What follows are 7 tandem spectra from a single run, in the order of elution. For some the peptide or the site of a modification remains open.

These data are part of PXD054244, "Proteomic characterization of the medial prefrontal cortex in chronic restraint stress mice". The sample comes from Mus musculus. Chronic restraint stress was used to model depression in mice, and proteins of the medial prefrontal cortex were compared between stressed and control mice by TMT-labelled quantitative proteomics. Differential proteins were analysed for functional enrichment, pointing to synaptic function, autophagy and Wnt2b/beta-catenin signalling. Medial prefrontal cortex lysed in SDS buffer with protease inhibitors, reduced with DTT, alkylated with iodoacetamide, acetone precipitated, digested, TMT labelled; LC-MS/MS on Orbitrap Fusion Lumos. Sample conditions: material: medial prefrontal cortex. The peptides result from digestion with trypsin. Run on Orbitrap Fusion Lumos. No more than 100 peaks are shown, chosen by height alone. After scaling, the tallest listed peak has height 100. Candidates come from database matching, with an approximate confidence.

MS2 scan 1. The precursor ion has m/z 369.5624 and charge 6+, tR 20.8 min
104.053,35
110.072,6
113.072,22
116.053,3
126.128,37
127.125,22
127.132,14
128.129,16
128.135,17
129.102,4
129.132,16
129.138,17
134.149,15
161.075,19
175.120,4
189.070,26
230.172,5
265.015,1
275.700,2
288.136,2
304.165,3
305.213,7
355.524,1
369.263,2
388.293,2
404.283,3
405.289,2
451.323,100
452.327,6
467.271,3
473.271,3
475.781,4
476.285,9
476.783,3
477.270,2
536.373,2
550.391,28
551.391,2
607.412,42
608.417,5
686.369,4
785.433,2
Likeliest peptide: not identified

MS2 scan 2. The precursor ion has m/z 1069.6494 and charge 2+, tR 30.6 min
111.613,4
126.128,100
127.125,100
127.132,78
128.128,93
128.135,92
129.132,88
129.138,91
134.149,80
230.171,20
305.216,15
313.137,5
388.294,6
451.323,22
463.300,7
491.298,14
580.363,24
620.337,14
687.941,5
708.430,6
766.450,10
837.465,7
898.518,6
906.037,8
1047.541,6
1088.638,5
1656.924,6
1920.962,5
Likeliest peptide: unassigned

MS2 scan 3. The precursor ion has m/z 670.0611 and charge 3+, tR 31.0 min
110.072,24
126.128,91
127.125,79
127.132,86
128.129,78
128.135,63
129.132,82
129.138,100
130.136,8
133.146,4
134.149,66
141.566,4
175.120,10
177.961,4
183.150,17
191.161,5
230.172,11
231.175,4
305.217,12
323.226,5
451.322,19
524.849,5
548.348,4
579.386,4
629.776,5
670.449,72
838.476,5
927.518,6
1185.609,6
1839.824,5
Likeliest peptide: unassigned

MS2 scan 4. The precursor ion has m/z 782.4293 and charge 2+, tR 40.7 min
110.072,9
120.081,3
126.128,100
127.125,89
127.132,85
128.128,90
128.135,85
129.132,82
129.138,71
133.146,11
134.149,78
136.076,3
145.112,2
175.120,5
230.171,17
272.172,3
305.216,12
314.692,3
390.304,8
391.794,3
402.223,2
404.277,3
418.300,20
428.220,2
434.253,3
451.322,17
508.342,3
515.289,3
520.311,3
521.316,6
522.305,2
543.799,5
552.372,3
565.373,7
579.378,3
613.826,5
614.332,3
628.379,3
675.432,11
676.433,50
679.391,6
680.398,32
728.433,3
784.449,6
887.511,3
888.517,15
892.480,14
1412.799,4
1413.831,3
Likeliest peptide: no peptide assigned

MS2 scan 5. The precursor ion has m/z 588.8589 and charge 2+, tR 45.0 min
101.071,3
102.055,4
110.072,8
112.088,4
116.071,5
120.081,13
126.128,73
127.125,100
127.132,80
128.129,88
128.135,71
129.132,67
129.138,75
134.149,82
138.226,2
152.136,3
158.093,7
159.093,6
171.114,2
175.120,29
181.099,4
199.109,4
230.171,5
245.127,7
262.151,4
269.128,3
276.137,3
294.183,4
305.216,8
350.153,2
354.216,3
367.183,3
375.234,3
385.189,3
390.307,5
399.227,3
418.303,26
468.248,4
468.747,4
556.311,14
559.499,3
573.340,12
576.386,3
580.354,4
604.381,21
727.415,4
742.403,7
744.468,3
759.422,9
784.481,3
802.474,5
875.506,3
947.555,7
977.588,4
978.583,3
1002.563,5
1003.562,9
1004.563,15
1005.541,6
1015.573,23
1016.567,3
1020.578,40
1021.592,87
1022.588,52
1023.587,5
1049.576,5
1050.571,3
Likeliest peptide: [+304.2071]-LWPTLSR
Estimated confidence: medium
Fragment ions:
112.088	immonium R-NH3
126.128	reporter
127.125	reporter
127.132	reporter
128.129	reporter
128.135	reporter
129.132	reporter
129.138	reporter
134.149	reporter
158.093	y1-NH3
159.093	immonium W
175.120	y1
245.127	y2-NH3
262.151	y2
305.216	whole tag
375.234	y3
385.189	internal-WPT
390.307	a1
399.227	internal-PTLS
418.303	b1
556.311	y5-NH3
573.340	y5
576.386	a2
580.354	p-NH3 2+
604.381	b2
742.403	y6-NH3
759.422	y6
784.481	b4-H2O
802.474	b4

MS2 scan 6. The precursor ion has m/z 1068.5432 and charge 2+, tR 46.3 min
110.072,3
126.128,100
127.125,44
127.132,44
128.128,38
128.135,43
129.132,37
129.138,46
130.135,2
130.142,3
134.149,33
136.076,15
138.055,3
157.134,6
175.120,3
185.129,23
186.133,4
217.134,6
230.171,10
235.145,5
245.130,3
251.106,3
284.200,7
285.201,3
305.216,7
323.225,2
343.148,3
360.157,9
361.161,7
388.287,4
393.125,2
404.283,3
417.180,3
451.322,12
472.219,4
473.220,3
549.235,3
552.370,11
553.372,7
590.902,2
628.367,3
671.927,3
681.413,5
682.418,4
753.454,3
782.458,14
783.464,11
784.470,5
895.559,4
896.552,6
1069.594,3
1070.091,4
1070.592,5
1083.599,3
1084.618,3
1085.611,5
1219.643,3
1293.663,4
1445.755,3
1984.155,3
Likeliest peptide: none found

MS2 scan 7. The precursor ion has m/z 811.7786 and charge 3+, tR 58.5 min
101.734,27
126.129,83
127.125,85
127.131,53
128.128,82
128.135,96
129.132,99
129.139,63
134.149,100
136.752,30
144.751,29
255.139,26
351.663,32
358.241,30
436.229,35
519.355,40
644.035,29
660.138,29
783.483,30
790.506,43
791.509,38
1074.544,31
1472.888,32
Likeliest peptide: not identified